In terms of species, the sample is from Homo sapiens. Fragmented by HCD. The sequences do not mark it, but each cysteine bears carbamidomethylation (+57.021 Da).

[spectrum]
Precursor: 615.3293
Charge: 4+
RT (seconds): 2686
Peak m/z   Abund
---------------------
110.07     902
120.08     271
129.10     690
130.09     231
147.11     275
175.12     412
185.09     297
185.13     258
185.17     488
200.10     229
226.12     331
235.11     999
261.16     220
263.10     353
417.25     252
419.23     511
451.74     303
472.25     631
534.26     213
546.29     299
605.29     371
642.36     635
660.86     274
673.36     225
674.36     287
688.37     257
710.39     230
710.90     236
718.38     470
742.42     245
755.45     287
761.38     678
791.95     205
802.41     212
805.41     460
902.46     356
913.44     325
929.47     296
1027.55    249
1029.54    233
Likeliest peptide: RTVDLGLTGNHGVVHPSLADSANK
Match confidence: 0.99
Alternative assignments: -
Elemental formula: C104H172N34O35
Mass error: +6.4 ppm
Explained intensity: 55%
Bond coverage: 14 of 23
Assigned peaks: 110.07 -> immonium H, 129.10 -> y1-H2O, 130.09 -> y1-NH3, 147.11 -> y1, 185.09 -> int(PS), 185.13 -> int(LA), 261.16 -> y2, 419.23 -> y4, 451.74 -> y9(2+), 472.25 -> b4, 534.26 -> y5, 605.29 -> y6, 642.36 -> b6, 660.86 -> b13(2+), 710.39 -> b14(2+), 710.90 -> b14(2+)+i, 718.38 -> y7, 755.45 -> b7, 805.41 -> y8, 902.46 -> y9, 1027.55 -> b10